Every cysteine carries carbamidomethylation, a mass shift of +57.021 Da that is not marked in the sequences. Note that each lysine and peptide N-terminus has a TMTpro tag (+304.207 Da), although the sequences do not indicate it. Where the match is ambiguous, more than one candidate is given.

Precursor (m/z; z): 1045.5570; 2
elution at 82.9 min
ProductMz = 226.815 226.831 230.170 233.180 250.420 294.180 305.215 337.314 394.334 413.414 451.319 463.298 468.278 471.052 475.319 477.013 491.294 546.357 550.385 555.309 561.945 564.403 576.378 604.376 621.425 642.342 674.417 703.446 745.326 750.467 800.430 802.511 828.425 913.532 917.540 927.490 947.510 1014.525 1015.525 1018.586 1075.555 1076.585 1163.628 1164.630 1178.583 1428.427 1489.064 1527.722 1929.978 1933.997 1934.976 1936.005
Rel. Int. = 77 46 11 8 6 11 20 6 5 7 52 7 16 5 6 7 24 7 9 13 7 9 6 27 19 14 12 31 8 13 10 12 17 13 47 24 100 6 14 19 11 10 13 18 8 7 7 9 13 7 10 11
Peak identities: y1 = 451.32, y2 = 564.40, y3 = 621.43, y4 = 750.47, y5 = 913.53, y6 = 1076.59, y7 = 1163.63, b1 = 468.28, b2 = 555.31, b3 = 642.34, b4 = 828.43, b5 = 927.49, b6 = 1014.53, a4 = 800.43, intact tag = 305.22, y7 13C = 1164.63
Proposed sequence: YSSWVSYYEGIK (very high)
Mods: only the fixed ones
Formula: C87[13C]14H146N16[15N]4O27
Precursor error: -1.1 ppm
Intensity explained: 30%
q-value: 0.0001
Measured neutral mass: 2089.099 Da
Order not shown by the fragments: none

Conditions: The proteins were cleaved with trypsin. The experiment used Orbitrap Fusion Lumos as its mass spectrometer.